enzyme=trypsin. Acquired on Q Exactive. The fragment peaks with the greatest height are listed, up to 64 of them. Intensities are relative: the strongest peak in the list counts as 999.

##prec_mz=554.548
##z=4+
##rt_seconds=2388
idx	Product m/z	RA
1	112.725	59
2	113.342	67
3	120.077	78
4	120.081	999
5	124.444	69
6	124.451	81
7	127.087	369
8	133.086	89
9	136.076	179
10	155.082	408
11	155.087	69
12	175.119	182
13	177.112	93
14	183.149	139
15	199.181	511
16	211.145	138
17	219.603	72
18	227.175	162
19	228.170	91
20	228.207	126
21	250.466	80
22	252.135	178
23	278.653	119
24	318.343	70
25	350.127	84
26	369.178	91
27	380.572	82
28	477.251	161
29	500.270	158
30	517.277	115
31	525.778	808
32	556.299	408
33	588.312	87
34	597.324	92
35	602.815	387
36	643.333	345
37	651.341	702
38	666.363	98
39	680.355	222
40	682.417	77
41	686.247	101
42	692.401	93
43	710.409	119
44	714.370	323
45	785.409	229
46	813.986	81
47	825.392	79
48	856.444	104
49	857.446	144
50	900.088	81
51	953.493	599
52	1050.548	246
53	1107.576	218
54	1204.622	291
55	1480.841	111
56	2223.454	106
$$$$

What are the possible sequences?
LLN[Deamidated]GTPLFGPPGPPAAASPFHR (high)

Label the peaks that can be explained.
120.08 = immonium F; 127.09 = int. GP-CO; 155.08 = int. GP; 175.12 = y1; 183.15 = int. PL-CO; 199.18 = a2; 211.15 = int. PL; 227.18 = b2; 252.14 = int. GPP; 278.65 = y4(2+); 477.25 = y9(2+); 500.27 = b5; 517.28 = int. PPGPPA; 525.78 = y10(2+); 556.30 = y4; 597.32 = b6; 602.82 = y12(2+); 643.33 = y5; 651.34 = y13(2+); 682.42 = a7; 692.40 = b7-H2O; 710.41 = b7; 714.37 = y6; 785.41 = y7; 856.44 = y8; 953.49 = y9; 1050.55 = y10; 1107.58 = y11; 1204.62 = y12

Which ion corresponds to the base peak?
m/z 120.081 is due to immonium F, that is, the immonium ion of phenylalanine.